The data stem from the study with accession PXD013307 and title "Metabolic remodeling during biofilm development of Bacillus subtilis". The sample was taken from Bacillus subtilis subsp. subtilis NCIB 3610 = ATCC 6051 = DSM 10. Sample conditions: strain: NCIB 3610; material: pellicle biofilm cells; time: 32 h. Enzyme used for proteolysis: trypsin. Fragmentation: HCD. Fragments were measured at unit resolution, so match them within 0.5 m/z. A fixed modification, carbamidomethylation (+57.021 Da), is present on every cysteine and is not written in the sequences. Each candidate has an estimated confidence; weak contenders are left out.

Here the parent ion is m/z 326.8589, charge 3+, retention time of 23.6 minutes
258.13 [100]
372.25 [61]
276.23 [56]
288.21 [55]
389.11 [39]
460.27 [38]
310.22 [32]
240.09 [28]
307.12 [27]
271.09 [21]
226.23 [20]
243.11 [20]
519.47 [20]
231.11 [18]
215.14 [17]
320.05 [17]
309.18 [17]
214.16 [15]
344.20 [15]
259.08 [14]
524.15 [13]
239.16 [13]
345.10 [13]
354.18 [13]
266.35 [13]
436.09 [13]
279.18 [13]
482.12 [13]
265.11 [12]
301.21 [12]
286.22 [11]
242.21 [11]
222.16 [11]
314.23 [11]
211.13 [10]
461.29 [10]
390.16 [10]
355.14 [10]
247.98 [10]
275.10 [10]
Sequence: KATAFAIEK
Estimated confidence: high
Calculated monoisotopic mass: 977.5546 Da
Cleavages seen: 5 of 8
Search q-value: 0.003
Protein: Phenylalanine--tRNA ligase beta subunit (pheT, P17922)
Position in protein: 528-536
Organism: Bacillus subtilis
Observed mass: 977.555 Da
Peak annotations:
y2	276.23
b3	301.21
b4	372.25
y3	389.11
y4	460.27
y4 13C	461.29